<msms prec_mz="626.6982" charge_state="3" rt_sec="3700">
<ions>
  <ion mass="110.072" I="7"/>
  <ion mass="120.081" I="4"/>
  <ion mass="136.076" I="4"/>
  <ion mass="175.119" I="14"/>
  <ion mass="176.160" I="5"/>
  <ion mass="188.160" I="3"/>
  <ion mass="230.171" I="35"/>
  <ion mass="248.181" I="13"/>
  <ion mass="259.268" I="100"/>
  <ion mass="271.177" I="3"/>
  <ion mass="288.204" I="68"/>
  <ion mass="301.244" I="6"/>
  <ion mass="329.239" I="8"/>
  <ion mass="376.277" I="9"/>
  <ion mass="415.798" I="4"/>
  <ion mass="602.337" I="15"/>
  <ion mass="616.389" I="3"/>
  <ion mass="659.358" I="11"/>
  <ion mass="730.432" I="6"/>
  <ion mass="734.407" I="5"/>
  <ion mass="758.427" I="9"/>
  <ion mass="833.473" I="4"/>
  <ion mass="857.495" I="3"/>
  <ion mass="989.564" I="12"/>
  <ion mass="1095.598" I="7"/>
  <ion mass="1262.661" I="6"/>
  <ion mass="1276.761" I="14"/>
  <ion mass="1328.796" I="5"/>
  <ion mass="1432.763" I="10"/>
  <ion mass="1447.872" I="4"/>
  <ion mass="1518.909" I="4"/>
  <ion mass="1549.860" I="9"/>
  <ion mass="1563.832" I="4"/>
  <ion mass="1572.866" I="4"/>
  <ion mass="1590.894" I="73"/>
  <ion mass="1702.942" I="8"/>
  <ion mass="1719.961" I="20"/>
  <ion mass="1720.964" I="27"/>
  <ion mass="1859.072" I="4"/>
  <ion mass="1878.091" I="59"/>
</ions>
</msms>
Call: (tmt)-VGTDGVVNK(tmt)FDIR
Match probability: 99%
Alternatives: none
Share of listed intensity explained: 57%; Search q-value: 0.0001; Species: Bacillus subtilis; Measured neutral mass: 1877.073 Da; Residues whose order the peaks leave open: G2-D4, N8-K9, F10-D11
Ion assignments: 175.119 y1+ | 288.204 y2+ | 1276.761 y9+ | 1549.860 y12+ | 329.239 b1+ | 602.337 b4+ | 659.358 b5+ | 758.427 b6+ | 857.495 b7+ | 1328.796 b9+ | 1590.894 b11+ | 271.177 y2-NH3+ | 301.244 a1+ | 730.432 a6+ | 1878.091 precursor+ | 734.407 internal NK(tmt)FD | 120.081 F immonium | 230.171 intact tag

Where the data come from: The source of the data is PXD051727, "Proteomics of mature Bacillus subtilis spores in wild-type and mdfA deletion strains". Sample origin: Bacillus subtilis PY79. The study asks how metabolic differentiation during sporulation, which depends on the mdfA (yjbA) gene, affects the proteome of mature Bacillus subtilis spores. Wild-type and mdfA deletion spores were labelled with two TMT10plex tags (129C and 130N), combined, and split into eight high-pH reversed-phase fractions. Experimental condition: strain: PY79; material: mature spores; extract: high pH reversed-phase peptide fraction; fraction: 6. Proteolytic enzyme: trypsin. MS instrument: Orbitrap Fusion.